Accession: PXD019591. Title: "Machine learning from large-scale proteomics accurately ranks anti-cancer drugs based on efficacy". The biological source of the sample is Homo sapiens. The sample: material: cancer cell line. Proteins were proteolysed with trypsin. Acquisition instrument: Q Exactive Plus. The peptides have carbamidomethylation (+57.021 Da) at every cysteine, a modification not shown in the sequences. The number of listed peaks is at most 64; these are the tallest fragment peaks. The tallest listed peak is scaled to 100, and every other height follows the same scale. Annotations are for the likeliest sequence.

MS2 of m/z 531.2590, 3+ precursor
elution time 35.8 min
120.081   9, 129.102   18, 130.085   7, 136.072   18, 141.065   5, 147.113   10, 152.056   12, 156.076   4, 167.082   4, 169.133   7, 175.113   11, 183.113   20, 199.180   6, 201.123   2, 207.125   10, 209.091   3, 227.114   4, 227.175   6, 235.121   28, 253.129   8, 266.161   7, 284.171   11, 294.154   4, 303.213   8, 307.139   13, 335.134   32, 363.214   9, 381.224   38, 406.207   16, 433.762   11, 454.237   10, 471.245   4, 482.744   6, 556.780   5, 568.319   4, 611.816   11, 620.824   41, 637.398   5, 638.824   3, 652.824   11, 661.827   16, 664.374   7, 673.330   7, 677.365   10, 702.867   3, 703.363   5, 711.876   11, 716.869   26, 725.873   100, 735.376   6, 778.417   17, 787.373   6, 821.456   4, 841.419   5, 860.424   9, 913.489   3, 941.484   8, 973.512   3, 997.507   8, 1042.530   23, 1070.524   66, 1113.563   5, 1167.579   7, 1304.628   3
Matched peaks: y1 (147.11), y2 (284.17), y3 (381.22), y5 (673.33), y6 (787.37), y8 (997.51), y10++ (620.82), y11++ (677.37), y1-H2O (129.10), y1-NH3 (130.09), y2-H2O (266.16), y3-H2O (363.21), y10-H2O++ (611.82), y12-H3PO4++ (711.88), b2-H3PO4 (141.07), b8-H3PO4 (821.46), b10-H3PO4 (1113.56)
Putative IDs:
1) AS(+79.97)LSRPLNYEPHK, confident
Mods: phosphorylation on S2 | Calculated monoisotopic mass: 1590.7556 Da | Precursor error: -0.2 ppm | Matched intensity: 26% | Residues the ladder does not order: A1-S2, S4-R5, P6-L7, Y9-E10